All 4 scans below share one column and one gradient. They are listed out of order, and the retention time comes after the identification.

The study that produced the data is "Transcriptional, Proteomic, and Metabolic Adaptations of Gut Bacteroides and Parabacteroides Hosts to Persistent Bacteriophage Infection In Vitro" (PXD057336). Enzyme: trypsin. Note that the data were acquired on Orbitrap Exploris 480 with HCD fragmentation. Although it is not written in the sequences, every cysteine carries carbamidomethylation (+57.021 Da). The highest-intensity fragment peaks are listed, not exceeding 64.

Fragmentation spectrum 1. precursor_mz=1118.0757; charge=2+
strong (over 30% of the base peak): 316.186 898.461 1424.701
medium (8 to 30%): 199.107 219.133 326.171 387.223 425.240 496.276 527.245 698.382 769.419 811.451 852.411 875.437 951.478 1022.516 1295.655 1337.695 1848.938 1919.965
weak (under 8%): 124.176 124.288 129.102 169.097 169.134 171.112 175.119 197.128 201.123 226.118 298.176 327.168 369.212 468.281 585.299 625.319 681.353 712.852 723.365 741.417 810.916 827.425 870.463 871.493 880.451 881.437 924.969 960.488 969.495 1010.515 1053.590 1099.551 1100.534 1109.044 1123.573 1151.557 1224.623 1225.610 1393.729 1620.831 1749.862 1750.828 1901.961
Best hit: AKQQELAEPQTAEPVEVAPTV
P(correct): 0.99
Peaks accounted for:
| m/z | ion |
|---|---|
| 169.097 | AP internal |
| 169.134 | PV-28 internal |
| 171.112 | VA internal |
| 197.128 | PV internal |
| 199.107 | PT internal |
| 201.123 | y2-18 |
| 219.133 | y2 |
| 226.118 | PQ internal |
| 298.176 | y3-18 |
| 316.186 | y3 |
| 326.171 | EPV internal |
| 327.168 | PQT internal |
| 369.212 | y4-18 |
| 387.223 | y4 |
| 425.240 | PVEV internal |
| 468.281 | y5-18 |
| 496.276 | PVEVA internal |
| 527.245 | PQTAE internal |
| 585.299 | b5 |
| 681.353 | b6-17 |
| 698.382 | b6 |
| 712.852 | b13^2 |
| 769.419 | b7 |
| 810.916 | b15^2 |
| 811.451 | y8 |
| 870.463 | a8 |
| 875.437 | b16^2 |
| 880.451 | b8-18 |
| 881.437 | b8-17 |
| 898.461 | b8 |
| 924.969 | b17^2 |
| 951.478 | b18-18^2 |
| 960.488 | b18^2 |
| 1123.573 | b10 |
| 1224.623 | b11 |
| 1295.655 | b12 |
| 1337.695 | y13 |
| 1424.701 | b13 |
| 1620.831 | b15 |
| 1749.862 | b16 |
| 1848.938 | b17 |
| 1901.961 | b18-18 |
| 1919.965 | b18 |
RT (min): 70.5

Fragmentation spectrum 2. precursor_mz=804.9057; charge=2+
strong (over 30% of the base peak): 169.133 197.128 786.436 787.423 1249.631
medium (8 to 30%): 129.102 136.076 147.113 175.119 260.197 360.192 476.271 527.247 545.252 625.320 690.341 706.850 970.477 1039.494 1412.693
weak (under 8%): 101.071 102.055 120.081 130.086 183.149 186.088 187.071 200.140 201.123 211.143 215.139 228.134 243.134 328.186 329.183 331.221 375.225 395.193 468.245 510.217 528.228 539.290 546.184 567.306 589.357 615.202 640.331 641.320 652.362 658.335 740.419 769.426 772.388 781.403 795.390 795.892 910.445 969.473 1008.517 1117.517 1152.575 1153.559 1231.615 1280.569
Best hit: PVYPIEEELAGTYK
P(correct): 0.99
Peaks accounted for:
| m/z | ion |
|---|---|
| 102.055 | imm E |
| 129.102 | y1-18 |
| 130.086 | y1-17 |
| 136.076 | imm Y |
| 147.113 | y1 |
| 169.133 | a2 |
| 183.149 | PI-28 internal |
| 197.128 | b2 |
| 211.143 | PI internal |
| 215.139 | IE-28 internal |
| 243.134 | IE internal |
| 360.192 | b3 |
| 468.245 | y4 |
| 625.320 | y11^2 |
| 652.362 | y6 |
| 706.850 | y12^2 |
| 781.403 | y7 |
| 910.445 | y8 |
| 1039.494 | y9 |
| 1152.575 | y10 |
| 1231.615 | y11-18 |
| 1249.631 | y11 |
| 1412.693 | y12 |
RT (min): 81.0

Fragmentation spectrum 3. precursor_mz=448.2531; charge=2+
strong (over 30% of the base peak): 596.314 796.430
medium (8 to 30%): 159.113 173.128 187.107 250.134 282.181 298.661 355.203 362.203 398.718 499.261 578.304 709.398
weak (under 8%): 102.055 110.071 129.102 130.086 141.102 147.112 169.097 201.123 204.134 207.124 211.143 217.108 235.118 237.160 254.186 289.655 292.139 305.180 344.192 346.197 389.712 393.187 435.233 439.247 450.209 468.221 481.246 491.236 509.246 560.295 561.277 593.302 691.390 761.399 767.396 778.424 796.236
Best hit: VSLPHGTGK
P(correct): 0.99
Peaks accounted for:
| m/z | ion |
|---|---|
| 110.071 | imm H |
| 129.102 | y1-18 |
| 130.086 | y1-17 |
| 147.112 | y1 |
| 159.113 | a2 |
| 169.097 | b2-18 |
| 173.128 | SL-28 internal |
| 187.107 | b2 |
| 201.123 | SL internal |
| 204.134 | y2 |
| 207.124 | PH-28 internal |
| 211.143 | LP internal |
| 235.118 | PH internal |
| 250.134 | y5^2 |
| 282.181 | b3-18 |
| 289.655 | y6-18^2 |
| 292.139 | PHG internal |
| 298.661 | y6^2 |
| 305.180 | y3 |
| 344.192 | y4-18 |
| 346.197 | y7-18^2 |
| 355.203 | y7^2 |
| 362.203 | y4 |
| 389.712 | y8-18^2 |
| 393.187 | PHGT internal |
| 398.718 | y8^2 |
| 435.233 | SLPH internal |
| 439.247 | p-18^2 |
| 450.209 | PHGTG internal |
| 481.246 | y5-18 |
| 499.261 | y5 |
| 578.304 | y6-18 |
| 596.314 | y6 |
| 691.390 | y7-18 |
| 709.398 | y7 |
| 778.424 | y8-18 |
| 796.430 | y8 |
RT (min): 41.8

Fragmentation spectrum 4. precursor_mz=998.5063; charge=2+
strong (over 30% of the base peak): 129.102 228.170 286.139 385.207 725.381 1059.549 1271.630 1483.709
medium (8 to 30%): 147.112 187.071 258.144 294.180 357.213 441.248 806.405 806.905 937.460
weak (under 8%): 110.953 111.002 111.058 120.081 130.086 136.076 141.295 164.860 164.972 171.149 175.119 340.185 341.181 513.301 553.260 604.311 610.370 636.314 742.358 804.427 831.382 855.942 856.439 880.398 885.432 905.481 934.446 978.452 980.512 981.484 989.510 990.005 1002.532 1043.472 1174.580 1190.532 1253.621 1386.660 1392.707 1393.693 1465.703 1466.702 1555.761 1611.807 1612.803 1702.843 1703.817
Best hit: GEVVKPDPN[+0.9840]GPTSLYFFK
P(correct): 0.99
Peaks accounted for:
| m/z | ion |
|---|---|
| 120.081 | imm F |
| 129.102 | y1-18 |
| 130.086 | y1-17 |
| 136.076 | imm Y |
| 147.112 | y1 |
| 187.071 | b2 |
| 228.170 | VK internal |
| 258.144 | a3 |
| 286.139 | b3 |
| 294.180 | y2 |
| 341.181 | KPD internal |
| 357.213 | a4 |
| 385.207 | b4 |
| 441.248 | y3 |
| 513.301 | b5 |
| 604.311 | y4 |
| 636.314 | y11^2 |
| 725.381 | b7 |
| 742.358 | y13^2 |
| 804.427 | y6 |
| 806.405 | y14^2 |
| 806.905 | y14^2+i |
| 855.942 | y15^2 |
| 856.439 | y15^2+i |
| 905.481 | y7 |
| 937.460 | b9 |
| 1002.532 | y8 |
| 1059.549 | y9 |
| 1174.580 | y10 |
| 1253.621 | y11-18 |
| 1271.630 | y11 |
| 1386.660 | y12 |
| 1392.707 | b14 |
| 1465.703 | y13-18 |
| 1466.702 | y13-18+i |
| 1483.709 | y13 |
| 1555.761 | b15 |
| 1611.807 | y14 |
| 1612.803 | y14+i |
| 1702.843 | b16 |
RT (min): 80.6